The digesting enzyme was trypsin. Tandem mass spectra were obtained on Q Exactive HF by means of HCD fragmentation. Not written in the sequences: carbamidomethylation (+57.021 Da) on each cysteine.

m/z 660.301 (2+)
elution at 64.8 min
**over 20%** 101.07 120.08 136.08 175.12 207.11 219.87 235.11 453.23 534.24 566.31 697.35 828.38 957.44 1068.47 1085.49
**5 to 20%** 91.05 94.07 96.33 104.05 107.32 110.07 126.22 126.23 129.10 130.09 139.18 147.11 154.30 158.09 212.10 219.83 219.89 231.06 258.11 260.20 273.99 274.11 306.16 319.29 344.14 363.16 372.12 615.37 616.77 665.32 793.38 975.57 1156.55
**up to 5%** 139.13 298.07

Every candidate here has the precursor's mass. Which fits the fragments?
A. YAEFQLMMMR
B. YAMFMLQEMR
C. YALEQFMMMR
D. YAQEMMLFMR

D fits best.

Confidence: secure, 99%
What each peak is:
- 101.07: imm. Q
- 104.05: imm. M
- 120.08: imm. F
- 136.08: imm. Y
- 158.09: y1-NH3
- 175.12: y1
- 207.11: a2
- 235.11: b2
- 258.11: QE internal
- 306.16: y2
- 363.16: b3
- 453.23: y3
- 534.24: y8-H2O++
- 566.31: y4
- 697.35: y5
- 828.38: y6
- 957.44: y7
- 1068.47: y8-NH3
- 1085.49: y8
- 1156.55: y9